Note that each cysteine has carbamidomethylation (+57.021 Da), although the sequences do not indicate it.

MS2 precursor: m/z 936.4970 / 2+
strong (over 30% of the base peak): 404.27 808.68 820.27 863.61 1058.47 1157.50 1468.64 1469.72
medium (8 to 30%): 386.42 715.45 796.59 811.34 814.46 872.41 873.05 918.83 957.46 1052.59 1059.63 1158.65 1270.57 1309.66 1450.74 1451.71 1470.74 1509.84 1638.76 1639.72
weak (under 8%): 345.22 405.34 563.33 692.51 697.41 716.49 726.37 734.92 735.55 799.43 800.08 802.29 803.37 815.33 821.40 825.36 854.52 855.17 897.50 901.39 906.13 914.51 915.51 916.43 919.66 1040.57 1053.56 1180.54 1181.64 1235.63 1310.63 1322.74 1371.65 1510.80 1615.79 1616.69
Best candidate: AGKFPTLVTHQESLESK
Posterior probability: 99%
Other possibilities: -
Monoisotopic mass: 1870.9789 Da | Precursor mass error: +0.3 ppm | Precursor neutral mass: 1870.979 Da
Identified fragments:
ion	m/z
y3-H2O	345.22
b4-H2O	386.42
b4	404.27
b4 iso1	405.34
y5	563.33
y6	692.51
b7-H2O	697.41
b7	715.45
b7 iso1	716.49
y13++	734.92
b8-H2O	796.59
y7-H2O	802.29
y7-NH3	803.37
y14++	808.68
b8	814.46
b8 iso1	815.33
y7	820.27
y7 iso1	821.40
b16++ or y15-H2O++	863.61
y15++	872.41
b9-H2O	897.50
b9	915.51
b9 iso1	916.43
y8	957.46
y9-H2O	1040.57
b10	1052.59
b10 iso1	1053.56
y9	1058.47
y9 iso1	1059.63
y10	1157.50
y10 iso1	1158.65
b11	1180.54
b11 iso1	1181.64
y11	1270.57
b12	1309.66
b12 iso1	1310.63
y12	1371.65
y13-H2O	1450.74
y13-H2O iso1	1451.71
y13	1468.64
y13 iso1	1469.72
b14	1509.84
b14 iso1	1510.80
y14	1615.79
y14 iso1	1616.69
b15	1638.76
b15 iso1	1639.72

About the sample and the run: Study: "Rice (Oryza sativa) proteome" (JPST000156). The sample was prepared from Oryza sativa. Conditions of this sample: material: undifferentiated cultured cells; extract: tryptic digest. The digesting enzyme was trypsin. Measured on LTQ Orbitrap. Expect fragment mass errors of up to 0.5 m/z.